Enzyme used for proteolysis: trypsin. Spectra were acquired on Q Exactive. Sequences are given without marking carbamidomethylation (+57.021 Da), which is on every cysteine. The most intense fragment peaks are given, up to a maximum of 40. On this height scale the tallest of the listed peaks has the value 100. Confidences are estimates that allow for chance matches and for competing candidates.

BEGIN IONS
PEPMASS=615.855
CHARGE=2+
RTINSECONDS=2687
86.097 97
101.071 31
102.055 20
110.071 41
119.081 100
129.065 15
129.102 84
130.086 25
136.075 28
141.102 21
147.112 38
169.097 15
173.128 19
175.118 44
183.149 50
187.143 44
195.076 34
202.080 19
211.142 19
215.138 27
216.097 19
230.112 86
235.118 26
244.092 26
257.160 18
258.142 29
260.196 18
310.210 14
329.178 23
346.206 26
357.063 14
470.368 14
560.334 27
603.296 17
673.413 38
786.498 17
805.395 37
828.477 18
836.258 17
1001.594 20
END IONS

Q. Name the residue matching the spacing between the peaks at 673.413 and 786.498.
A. The gap is 113.085, which matches leucine or isoleucine (L/I), residue mass 113.084.

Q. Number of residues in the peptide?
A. It contains 11 residues.

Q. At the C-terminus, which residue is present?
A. K, that is, lysine.

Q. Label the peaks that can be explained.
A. 147.112 (y1 +K), 346.206 (y3 +AQ), 560.334 (y5 +TL), 673.413 (y6 +L), 786.498 (y7 +I), 1001.594 (y9 +NT), 230.112 (b2 +TQ), 129.102 (y1-18), 130.086 (y1-17), 257.160 (y2-18), 258.142 (y2-17), 329.178 (y3-17), 86.097 (L/I immonium), 101.071 (Q immonium)

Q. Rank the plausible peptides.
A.
* TQNTILTLAQK [0.99]

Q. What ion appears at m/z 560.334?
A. At m/z 560.334 the ion is y5, which denotes the last 5 residues (TLAQK), charge 1+.